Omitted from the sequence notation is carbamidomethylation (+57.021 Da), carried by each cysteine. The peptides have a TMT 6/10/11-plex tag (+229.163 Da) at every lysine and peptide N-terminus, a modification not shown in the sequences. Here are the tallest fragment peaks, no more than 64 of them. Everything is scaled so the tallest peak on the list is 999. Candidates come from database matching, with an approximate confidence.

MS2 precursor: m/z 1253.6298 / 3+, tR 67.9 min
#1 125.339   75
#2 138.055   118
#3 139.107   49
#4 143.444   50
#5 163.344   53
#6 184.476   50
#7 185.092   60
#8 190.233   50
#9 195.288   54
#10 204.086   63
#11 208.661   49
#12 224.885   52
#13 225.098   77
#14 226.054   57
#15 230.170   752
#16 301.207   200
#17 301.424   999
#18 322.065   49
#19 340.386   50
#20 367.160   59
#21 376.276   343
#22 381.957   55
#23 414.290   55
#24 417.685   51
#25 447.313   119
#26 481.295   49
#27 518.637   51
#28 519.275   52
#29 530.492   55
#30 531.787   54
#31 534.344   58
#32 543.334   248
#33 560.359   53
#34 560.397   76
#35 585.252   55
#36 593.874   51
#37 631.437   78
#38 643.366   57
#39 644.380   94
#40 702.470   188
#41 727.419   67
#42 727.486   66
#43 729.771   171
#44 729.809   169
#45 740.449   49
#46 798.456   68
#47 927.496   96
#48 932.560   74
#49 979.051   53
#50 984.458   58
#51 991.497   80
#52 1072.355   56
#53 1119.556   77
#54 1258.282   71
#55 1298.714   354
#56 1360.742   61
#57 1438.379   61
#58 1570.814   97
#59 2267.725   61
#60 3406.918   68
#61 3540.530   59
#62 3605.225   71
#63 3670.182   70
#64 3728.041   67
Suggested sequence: ALETM[Oxidation]AEQTTDVVHSPSTDTTPGPDTEAALAK
P(correct): 0.90
Modifications: oxidation on M5; Elemental formula: C153[13C]8H262N38[15N]2O60S; Explained intensity: 46%; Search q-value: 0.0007; Taxon: Mus musculus; Neutral mass: 3757.868 Da; Residues whose order the peaks leave open: M5-E7, T9-T21, P22-D25, T26-E27
Fragment ions: y1 at 376.276, y2 at 447.313, y3 at 560.397, y4 at 631.437, y5 at 702.470, y7 at 932.560, y11 at 1298.714, b1 at 301.207, b2 at 414.290, b3 at 543.334, b4 at 644.380, b7 at 991.497, b8 at 1119.556, b5-64 at 727.419, b6-64 at 798.456, b7-64 at 927.496, b13-64 at 1570.814, internal-PGPD at 367.160, internal-PDTEAA at 585.252, cleaved tag at 230.170

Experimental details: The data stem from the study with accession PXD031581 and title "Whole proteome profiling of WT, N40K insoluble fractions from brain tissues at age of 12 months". The specimen is from Mus musculus. Conditions of this sample: run type: fraction series; material: hippocampus; time: 12 months of age; extract: RIPA-insoluble fraction (8 M urea, 2% SDS); tmt mix: wild type and N40K transgenic; fraction: 29. Proteins were digested with trypsin. MS instrument: Q Exactive HF | fragmentation: HCD.